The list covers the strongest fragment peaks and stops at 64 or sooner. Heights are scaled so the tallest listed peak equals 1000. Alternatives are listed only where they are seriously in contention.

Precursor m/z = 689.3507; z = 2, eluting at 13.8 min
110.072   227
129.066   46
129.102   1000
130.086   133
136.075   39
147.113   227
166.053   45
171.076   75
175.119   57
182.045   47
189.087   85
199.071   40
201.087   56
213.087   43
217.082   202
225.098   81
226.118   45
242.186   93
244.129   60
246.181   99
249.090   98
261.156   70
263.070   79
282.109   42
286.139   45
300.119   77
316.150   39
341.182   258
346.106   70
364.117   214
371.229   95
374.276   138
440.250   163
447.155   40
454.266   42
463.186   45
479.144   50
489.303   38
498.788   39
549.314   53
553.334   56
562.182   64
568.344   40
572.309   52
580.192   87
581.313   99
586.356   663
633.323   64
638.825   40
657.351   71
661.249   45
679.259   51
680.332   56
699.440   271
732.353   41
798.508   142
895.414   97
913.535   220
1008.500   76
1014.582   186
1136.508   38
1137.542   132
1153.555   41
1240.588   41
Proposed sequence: TDM(ox)TDVLPDKVK (prob. 99%)
Molecular formula: C58H100N14O22S; Calculated monoisotopic mass: 1376.6857 Da; Cleavages seen: 11 of 11; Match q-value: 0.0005
What each peak is:
110.072   227 [unknown]
129.066   46 [unknown]
129.102   1000 [y1-H2O+]
130.086   133 [y1-NH3+]
136.075   39 [unknown]
147.113   227 [y1+]
166.053   45 [unknown]
171.076   75 [unknown]
175.119   57 [unknown]
182.045   47 [unknown]
189.087   85 [a2+]
199.071   40 [b2-H2O+]
201.087   56 [unknown]
213.087   43 [internal PD]
217.082   202 [b2+]
225.098   81 [unknown]
226.118   45 [unknown]
242.186   93 [unknown]
244.129   60 [internal DK]
246.181   99 [y2+]
249.090   98 [internal M(ox)T]
261.156   70 [unknown]
263.070   79 [internal DM(ox)]
282.109   42 [unknown]
286.139   45 [unknown]
300.119   77 [b3-CH4SO+]
316.150   39 [internal TDV]
341.182   258 [internal PDK]
346.106   70 [b3-H2O+]
364.117   214 [b3+]
371.229   95 [unknown]
374.276   138 [y3+]
440.250   163 [internal PDKV]
447.155   40 [b4-H2O+]
454.266   42 [internal LPDK]
463.186   45 [internal M(ox)TDV]
479.144   50 [internal DM(ox)TD]
489.303   38 [y4+]
498.788   39 [y9-H2O++]
549.314   53 [y10-CH4SO++]
553.334   56 [unknown]
562.182   64 [b5-H2O+]
568.344   40 [y5-H2O+]
572.309   52 [y10-H2O++]
580.192   87 [b5+]
581.313   99 [y10++]
586.356   663 [y5+]
633.323   64 [unknown]
638.825   40 [y11++]
657.351   71 [prec-CH4SO++]
661.249   45 [b6-H2O+]
679.259   51 [b6+]
680.332   56 [unknown]
699.440   271 [y6+]
732.353   41 [unknown]
798.508   142 [y7+]
895.414   97 [unknown]
913.535   220 [y8+]
1008.500   76 [unknown]
1014.582   186 [y9+]
1136.508   38 [unknown]
1137.542   132 [unknown]
1153.555   41 [unknown]
1240.588   41 [unknown]

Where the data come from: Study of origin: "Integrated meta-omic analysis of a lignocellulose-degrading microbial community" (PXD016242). The sample: organism: SEM1b microbial consortium (Ruminiclostridium thermocellum, Coprothermobacter proteolyticus, Methanothermobacter thermautotrophicus and others); material: cells from culture; medium: spruce cellulose medium; time: 13 h. Enzyme: trypsin. Acquisition details: instrument Q Exactive, fragmentation HCD.